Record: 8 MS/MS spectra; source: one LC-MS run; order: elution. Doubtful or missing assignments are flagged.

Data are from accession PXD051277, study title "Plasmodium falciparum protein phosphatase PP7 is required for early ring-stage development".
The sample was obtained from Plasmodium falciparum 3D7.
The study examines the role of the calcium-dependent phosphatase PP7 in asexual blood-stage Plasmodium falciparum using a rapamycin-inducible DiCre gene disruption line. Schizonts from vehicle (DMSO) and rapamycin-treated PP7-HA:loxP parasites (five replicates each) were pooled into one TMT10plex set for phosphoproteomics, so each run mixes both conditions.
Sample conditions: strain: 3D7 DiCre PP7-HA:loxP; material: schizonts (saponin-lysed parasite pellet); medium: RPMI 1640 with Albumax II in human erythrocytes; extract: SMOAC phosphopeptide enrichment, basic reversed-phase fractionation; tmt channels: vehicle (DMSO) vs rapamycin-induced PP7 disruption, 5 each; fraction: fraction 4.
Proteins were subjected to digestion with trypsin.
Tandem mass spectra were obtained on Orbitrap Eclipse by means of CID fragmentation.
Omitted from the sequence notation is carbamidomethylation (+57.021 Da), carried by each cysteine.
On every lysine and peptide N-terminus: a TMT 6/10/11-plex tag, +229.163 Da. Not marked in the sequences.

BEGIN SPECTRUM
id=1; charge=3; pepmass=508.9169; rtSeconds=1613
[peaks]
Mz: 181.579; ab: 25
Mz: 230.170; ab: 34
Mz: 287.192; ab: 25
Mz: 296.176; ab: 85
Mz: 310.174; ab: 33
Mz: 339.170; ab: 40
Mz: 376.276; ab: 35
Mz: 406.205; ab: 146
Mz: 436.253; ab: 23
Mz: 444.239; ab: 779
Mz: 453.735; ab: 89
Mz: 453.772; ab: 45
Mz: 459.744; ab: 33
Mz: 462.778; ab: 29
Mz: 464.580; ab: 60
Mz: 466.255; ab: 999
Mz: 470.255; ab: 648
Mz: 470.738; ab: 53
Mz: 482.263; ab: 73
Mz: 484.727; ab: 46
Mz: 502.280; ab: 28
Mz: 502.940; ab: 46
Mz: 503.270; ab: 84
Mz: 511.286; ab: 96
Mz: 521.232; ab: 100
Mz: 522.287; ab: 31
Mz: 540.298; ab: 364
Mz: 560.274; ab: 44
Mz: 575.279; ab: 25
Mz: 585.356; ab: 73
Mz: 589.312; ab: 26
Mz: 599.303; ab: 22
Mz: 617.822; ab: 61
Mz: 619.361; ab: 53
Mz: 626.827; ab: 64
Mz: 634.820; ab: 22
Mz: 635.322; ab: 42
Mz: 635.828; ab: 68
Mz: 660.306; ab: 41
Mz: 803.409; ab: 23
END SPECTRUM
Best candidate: GPSS(ph)PLRDSSGR (good); or GPS(ph)SPLRDSSGR (speculative)
The site of the modification is ambiguous.
Mods: phosphorylation on S4
Mass error: -0.5 ppm
From protein: Early transcribed membrane protein 10.2 (PF3D7_1033200, Q8IJ76)
Residues: 331-342
Order not fixed by the main ion series: P2-S4, P5-L6, S9-R12
Assignments (first sequence):
| m/z | ion |
|---|---|
| 406.21 | y4 |
| 521.23 | y5 |
| 339.17 | y6++ |
| 444.24 | y8++ |
| 287.19 | b1 |
| 560.27 | b8++ |
| 660.31 | y6-NH3 |
| 540.30 | b4-H3PO4 |
| 453.77 | b7-H3PO4++ |
| 511.29 | b8-H3PO4++ |
| 626.83 | b11-H3PO4++ |
| 230.17 | whole tag |

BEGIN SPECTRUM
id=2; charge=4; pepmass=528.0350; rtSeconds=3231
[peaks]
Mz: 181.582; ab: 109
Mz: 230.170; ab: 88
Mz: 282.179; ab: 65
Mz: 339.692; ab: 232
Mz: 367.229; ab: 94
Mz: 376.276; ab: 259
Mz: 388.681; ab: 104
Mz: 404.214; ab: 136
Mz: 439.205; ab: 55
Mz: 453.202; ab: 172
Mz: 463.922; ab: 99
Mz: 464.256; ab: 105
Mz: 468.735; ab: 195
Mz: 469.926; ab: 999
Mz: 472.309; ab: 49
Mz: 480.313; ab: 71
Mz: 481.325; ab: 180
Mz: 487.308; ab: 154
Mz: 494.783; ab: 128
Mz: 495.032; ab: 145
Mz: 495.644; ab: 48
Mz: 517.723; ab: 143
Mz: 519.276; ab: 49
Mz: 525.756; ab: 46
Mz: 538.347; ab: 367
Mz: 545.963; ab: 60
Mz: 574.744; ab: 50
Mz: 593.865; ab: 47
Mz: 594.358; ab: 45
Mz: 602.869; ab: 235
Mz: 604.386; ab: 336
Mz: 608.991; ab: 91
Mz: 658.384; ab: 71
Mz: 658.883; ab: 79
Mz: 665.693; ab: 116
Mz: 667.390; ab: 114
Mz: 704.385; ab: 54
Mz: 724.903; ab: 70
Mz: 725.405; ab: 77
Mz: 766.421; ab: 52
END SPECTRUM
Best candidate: HLT(ph)DEENKVEK (firm)
Mods: phosphorylation on T3
Mass error: -0.7 ppm
From protein: EMP1-trafficking protein (PF3D7_0730900, Q8IBF2)
Order not fixed by the main ion series: V9-E10
Assignments:
| m/z | ion |
|---|---|
| 376.28 | y1 |
| 604.39 | y3 |
| 481.33 | y4++ |
| 538.35 | y5++ |
| 602.87 | y6++ |
| 667.39 | y7++ |
| 724.90 | y8++ |
| 367.23 | b1 |
| 480.31 | b2 |
| 388.68 | b4++ |
| 453.20 | b5++ |
| 517.72 | b6++ |
| 574.74 | b7++ |
| 487.31 | y2-H2O |
| 593.87 | y6-H2O++ |
| 594.36 | y6-NH3++ |
| 658.38 | y7-H2O++ |
| 658.88 | y7-NH3++ |
| 766.42 | y9-H3PO4++ |
| 282.18 | b3-H3PO4++ |
| 339.69 | b4-H3PO4++ |
| 404.21 | b5-H3PO4++ |
| 468.74 | b6-H3PO4++ |
| 525.76 | b7-H3PO4++ |
| 704.39 | b8-H3PO4++ |
| 472.31 | int NK |
| 230.17 | whole tag |
| 725.41 | y8++ M+1 |

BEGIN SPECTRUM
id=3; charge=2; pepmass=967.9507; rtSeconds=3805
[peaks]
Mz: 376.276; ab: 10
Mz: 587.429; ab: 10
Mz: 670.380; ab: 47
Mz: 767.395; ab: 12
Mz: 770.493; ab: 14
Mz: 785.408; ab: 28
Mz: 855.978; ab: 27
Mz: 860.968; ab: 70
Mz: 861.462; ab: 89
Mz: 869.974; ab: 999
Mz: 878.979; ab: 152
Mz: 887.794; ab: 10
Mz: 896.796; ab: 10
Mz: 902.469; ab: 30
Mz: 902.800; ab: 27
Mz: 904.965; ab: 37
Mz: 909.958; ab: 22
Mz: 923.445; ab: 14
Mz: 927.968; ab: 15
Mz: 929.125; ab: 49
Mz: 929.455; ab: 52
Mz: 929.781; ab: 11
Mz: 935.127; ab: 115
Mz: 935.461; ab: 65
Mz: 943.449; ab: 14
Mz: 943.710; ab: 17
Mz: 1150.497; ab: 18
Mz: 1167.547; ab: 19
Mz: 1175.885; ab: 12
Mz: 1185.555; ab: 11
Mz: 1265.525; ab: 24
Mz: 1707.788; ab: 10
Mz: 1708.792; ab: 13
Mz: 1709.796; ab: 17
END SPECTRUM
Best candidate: KNS(ph)S(ph)DDYMK (good)
Mods: phosphorylation on S3 and phosphorylation on S4
Mass error: +0.1 ppm
From protein: Major facilitator superfamily domain-containing protein, putative (PF3D7_1203400, Q8I611)
Residues: 918-926
Order not fixed by the main ion series: N2-D5, Y7-M8
Assignments:
| m/z | ion |
|---|---|
| 376.28 | y1 |
| 670.38 | y3 |
| 785.41 | y4 |
| 587.43 | b1 |
| 1150.50 | b5 |
| 1265.53 | b6 |
| 767.40 | y4-H2O |
| 770.49 | b3-H3PO4 |
| 1167.55 | b6-H3PO4 |

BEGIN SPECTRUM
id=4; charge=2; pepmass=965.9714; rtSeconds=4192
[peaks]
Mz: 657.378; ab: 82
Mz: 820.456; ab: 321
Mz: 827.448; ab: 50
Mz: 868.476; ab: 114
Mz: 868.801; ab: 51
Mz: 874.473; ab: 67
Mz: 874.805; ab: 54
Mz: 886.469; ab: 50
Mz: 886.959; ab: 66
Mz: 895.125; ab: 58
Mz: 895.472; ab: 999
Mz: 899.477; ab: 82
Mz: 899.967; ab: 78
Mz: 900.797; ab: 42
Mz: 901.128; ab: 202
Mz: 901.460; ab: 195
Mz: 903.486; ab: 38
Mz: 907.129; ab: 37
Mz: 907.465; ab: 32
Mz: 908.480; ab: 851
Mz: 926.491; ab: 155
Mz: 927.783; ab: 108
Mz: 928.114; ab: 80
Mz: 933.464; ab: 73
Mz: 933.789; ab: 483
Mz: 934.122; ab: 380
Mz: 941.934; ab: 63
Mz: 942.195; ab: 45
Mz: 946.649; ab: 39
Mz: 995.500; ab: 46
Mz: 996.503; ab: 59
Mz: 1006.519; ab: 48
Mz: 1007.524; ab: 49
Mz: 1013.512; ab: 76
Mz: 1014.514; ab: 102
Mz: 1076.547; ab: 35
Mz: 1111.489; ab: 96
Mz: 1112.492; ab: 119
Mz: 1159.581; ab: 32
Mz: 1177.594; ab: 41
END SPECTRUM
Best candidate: ANIETS(ph)ADGLCNK (tentative); or ANIET(ph)SADGLCNK (speculative)
The site of the modification is ambiguous.
From protein: U3 small nucleolar RNA-associated protein 4, putative (PF3D7_1333600, Q8IDZ2)
Residues: 1118-1130
Assignments (first sequence):
| m/z | ion |
|---|---|
| 820.46 | y5 |
| 1006.52 | y7 |
| 657.38 | b4 |
| 1111.49 | b8 |
| 827.45 | b6-H3PO4 |
| 1013.51 | b8-H3PO4 |
| 1007.52 | y7 M+1 |
| 1112.49 | b8 M+1 |

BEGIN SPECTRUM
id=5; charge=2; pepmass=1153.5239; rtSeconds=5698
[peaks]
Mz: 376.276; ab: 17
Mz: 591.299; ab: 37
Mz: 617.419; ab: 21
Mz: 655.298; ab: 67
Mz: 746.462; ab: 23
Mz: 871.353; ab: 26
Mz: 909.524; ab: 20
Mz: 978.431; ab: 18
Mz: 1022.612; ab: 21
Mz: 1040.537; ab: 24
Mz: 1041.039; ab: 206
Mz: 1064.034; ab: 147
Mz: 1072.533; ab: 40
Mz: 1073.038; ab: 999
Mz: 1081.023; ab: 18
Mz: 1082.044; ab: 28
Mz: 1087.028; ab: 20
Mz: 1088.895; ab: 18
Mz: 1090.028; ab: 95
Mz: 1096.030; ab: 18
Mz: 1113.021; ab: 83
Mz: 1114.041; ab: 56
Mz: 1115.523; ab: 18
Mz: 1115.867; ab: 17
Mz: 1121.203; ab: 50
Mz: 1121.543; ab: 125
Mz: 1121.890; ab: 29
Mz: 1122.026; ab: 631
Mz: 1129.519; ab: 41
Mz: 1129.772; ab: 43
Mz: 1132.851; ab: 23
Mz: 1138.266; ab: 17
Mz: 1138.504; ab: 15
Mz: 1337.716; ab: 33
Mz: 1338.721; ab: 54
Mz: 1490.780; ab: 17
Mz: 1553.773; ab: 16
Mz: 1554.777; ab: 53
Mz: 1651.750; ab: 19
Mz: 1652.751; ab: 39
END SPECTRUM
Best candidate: YM(ox)DM(ox)S(ph)GEELYEIQK (good)
Mods: oxidation on M2, oxidation on M4 and phosphorylation on S5
Mass error: +1.4 ppm
From protein: DNA2/NAM7 helicase, putative (PF3D7_1010200, Q8IJU3)
Residues: 1618-1631
Order not fixed by the main ion series: Y1-D3, M4-S5, G6-E8, I12-Q13
Assignments:
| m/z | ion |
|---|---|
| 376.28 | y1 |
| 617.42 | y3 |
| 746.46 | y4 |
| 909.52 | y5 |
| 1022.61 | y6 |
| 1337.72 | y9 |
| 1651.75 | y11 |
| 655.30 | b3 |
| 1553.77 | y11-H3PO4 |
| 591.30 | b3-CH4SO |
| 871.35 | b5-H3PO4 |

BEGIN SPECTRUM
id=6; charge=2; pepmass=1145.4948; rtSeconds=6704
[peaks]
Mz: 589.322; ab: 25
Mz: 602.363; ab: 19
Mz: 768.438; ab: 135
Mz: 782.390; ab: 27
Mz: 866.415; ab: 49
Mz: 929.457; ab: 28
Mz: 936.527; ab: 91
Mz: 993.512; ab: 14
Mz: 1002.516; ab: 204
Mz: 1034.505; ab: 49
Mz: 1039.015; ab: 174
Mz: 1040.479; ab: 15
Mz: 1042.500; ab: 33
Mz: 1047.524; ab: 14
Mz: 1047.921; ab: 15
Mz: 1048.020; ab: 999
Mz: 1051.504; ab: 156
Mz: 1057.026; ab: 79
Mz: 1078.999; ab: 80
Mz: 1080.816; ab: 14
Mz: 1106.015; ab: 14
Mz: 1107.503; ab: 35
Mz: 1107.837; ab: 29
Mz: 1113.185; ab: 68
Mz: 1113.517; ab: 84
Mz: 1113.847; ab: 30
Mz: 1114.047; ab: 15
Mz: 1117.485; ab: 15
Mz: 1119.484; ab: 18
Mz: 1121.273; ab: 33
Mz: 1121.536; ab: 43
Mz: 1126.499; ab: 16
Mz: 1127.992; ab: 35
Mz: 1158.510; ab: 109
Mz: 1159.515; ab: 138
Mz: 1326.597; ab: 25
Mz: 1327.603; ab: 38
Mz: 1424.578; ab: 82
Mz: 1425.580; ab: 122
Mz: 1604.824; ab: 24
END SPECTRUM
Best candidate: SQSSYFCS(ph)PAPS(ph)NSILR (fair); or SQSSYFCS(ph)PAPSNS(ph)ILR (speculative)
The site of the modification is ambiguous.
From protein: Uncharacterized protein (PF3D7_1019100, Q8IJL1)
Residues: 1326-1342
Assignments (first sequence):
| m/z | ion |
|---|---|
| 602.36 | y5 |
| 866.42 | y7 |
| 1034.51 | y9 |
| 782.39 | b5 |
| 929.46 | b6 |
| 1424.58 | b10 |
| 768.44 | y7-H3PO4 |
| 936.53 | y9-H3PO4 |
| 1158.51 | b8-H3PO4 |
| 1326.60 | b10-H3PO4 |
| 1159.52 | b8-H3PO4 M+1 |
| 1327.60 | b10-H3PO4 M+1 |
| 1425.58 | b10 M+1 |

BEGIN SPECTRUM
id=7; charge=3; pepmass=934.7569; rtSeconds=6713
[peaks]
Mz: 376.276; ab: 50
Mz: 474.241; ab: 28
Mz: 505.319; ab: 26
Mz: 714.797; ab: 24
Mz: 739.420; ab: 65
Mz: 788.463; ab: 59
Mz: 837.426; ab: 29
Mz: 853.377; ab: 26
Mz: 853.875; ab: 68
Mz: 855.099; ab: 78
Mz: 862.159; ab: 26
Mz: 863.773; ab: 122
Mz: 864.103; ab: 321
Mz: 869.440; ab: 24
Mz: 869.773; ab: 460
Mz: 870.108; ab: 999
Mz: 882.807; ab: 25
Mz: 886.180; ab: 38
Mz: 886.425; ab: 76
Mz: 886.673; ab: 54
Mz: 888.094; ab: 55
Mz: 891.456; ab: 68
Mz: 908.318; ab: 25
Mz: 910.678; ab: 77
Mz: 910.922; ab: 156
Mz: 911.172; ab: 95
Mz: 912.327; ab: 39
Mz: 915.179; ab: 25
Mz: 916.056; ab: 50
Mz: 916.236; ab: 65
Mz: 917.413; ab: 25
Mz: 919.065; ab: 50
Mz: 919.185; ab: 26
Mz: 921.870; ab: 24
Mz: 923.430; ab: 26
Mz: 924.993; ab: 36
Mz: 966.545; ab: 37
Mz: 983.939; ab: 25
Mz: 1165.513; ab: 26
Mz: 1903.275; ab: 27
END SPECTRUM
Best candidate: EDTS(ph)DRADEVS(ph)LENLSFEK (tentative); or EDT(ph)SDRADEVS(ph)LENLSFEK (speculative); or EDT(ph)S(ph)DRADEVSLENLSFEK (speculative)
The site of the modification is ambiguous.
From protein: RNA-binding protein, putative (PF3D7_0416000, Q8I1S7)
Residues: 6-24
Assignments (first sequence):
| m/z | ion |
|---|---|
| 376.28 | y1 |
| 505.32 | y2 |
| 739.42 | y4 |
| 966.55 | y6 |
| 474.24 | b2 |
| 886.43 | y13-H2O++ |

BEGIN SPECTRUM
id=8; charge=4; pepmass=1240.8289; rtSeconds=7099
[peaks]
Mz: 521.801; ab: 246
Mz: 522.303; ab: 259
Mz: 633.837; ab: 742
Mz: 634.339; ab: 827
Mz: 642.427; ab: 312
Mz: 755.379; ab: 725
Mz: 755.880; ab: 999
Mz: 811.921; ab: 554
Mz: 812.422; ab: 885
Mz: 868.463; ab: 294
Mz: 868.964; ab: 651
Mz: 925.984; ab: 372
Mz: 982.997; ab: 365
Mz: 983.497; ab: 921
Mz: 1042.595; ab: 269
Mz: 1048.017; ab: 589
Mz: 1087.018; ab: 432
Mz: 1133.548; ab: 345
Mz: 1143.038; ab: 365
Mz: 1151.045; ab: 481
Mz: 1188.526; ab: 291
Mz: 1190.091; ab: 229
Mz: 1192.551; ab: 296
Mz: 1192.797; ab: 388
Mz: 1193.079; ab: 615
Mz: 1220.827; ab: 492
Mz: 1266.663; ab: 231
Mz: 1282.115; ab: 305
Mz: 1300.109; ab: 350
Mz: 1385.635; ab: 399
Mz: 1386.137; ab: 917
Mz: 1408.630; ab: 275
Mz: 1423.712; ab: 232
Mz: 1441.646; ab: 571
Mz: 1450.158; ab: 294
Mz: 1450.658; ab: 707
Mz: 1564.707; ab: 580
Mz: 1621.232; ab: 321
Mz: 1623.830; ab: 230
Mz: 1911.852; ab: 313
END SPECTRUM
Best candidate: KNTEGYDENILNDEGNLS(ph)DEGEEVEEENVDERDLILQR (tentative)
Assignments:
| m/z | ion |
|---|---|
| 642.43 | y5 |
| 1042.60 | y8 |
| 521.80 | y8++ |
| 1151.05 | y19++ |
| 1266.66 | b7 |
| 633.84 | b7++ |
| 755.38 | b9++ |
| 811.92 | b10++ |
| 868.46 | b11++ |
| 983.00 | b13++ |
| 522.30 | y8++ M+1 |
| 634.34 | b7++ M+1 |
| 755.88 | b9++ M+1 |
| 812.42 | b10++ M+1 |